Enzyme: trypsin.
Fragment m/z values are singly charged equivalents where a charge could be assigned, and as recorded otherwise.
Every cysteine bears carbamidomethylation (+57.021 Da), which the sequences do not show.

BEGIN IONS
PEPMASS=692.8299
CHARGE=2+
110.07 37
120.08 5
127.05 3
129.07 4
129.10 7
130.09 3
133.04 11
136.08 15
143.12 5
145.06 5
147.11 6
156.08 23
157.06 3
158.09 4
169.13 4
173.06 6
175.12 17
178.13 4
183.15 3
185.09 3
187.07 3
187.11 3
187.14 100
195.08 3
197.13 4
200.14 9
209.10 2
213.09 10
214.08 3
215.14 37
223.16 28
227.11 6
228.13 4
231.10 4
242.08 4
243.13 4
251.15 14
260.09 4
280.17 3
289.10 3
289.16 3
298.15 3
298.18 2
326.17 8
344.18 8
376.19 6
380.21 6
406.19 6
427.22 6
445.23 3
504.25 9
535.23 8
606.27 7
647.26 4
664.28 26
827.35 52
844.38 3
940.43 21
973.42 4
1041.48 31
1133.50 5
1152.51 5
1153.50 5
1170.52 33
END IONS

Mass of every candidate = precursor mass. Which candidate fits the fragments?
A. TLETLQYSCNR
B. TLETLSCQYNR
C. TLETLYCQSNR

Choice C, TLETLYCQSNR.

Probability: 0.99
Fragment assignments: 175.12 (y1); 289.16 (y2); 376.19 (y3); 504.25 (y4); 664.28 (y5); 827.35 (y6); 940.43 (y7); 1041.48 (y8); 1170.52 (y9); 215.14 (b2); 344.18 (b3); 445.23 (b4); 158.09 (y1-NH3); 647.26 (y5-NH3); 1152.51 (y9-H2O); 1153.50 (y9-NH3); 197.13 (b2-H2O); 326.17 (b3-H2O); 427.22 (b4-H2O); 187.14 (a2); 213.09 (internal-ET-H2O); 231.10 (internal-ET); 243.13 (internal-LE); 289.10 (internal-CQ); 133.04 (Imm-C(cam)); 136.08 (Imm-Y)